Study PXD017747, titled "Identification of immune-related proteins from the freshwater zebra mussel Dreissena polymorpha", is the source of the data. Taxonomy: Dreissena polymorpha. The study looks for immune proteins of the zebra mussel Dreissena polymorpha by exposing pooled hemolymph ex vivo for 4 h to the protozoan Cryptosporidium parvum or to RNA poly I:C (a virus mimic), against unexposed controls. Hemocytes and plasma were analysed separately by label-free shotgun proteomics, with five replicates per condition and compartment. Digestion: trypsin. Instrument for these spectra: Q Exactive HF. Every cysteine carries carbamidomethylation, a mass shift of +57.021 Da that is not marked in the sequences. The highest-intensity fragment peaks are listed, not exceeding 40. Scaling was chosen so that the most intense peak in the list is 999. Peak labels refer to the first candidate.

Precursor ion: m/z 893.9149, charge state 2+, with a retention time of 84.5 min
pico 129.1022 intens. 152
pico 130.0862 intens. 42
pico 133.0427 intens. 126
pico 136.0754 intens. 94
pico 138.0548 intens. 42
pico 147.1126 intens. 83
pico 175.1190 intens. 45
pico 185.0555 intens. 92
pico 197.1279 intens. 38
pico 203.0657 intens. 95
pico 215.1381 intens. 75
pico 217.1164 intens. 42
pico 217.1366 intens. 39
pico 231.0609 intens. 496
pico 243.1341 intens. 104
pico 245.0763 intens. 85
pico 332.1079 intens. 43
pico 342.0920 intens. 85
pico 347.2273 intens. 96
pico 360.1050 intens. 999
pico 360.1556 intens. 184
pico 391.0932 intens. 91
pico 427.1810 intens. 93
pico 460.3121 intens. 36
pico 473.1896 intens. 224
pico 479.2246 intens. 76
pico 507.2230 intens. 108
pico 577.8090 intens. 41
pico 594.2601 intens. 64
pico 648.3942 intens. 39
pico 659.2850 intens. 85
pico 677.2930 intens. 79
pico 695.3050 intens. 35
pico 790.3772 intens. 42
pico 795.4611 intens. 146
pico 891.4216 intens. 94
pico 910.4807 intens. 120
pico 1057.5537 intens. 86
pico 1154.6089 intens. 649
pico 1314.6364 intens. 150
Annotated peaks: -
Candidate sequences: no peptide assigned